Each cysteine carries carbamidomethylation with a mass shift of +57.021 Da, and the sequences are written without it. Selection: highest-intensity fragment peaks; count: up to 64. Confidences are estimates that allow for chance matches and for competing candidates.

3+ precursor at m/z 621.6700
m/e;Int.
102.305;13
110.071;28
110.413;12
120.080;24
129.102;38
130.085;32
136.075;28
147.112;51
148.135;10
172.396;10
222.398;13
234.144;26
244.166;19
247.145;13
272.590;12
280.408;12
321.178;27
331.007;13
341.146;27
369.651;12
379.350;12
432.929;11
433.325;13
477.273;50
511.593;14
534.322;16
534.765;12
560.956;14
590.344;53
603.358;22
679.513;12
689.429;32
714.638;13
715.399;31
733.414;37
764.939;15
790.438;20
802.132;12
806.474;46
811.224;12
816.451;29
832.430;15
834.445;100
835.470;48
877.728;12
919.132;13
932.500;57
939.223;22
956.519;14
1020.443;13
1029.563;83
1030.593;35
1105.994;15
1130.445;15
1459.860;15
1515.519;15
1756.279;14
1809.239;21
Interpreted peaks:
ion	m/z
b8	834.445
y10	1029.563
y9	932.500
y6	590.344
y1	147.112
y5	477.273
y1-H2O	129.102
y7	689.429
y1-NH3	130.085
b7-H2O	715.399
b8-H2O	816.451
y3	321.178
int(PN[Deamidated]Q)	341.146
y2	234.144
imm F	120.080
What it could be:
1) IARSGFTTPN[Deamidated]QVLGVSSK 55%
2) IARSGFTTPNQ[Deamidated]VLGVSSK 30%
From protein: Microsomal triglyceride transfer protein large subunit (MTTP, P55157)
Residues: 196-213
Measured neutral mass: 1861.988 Da

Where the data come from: Origin (species): Homo sapiens. The digesting enzyme was trypsin. Frag. method: HCD.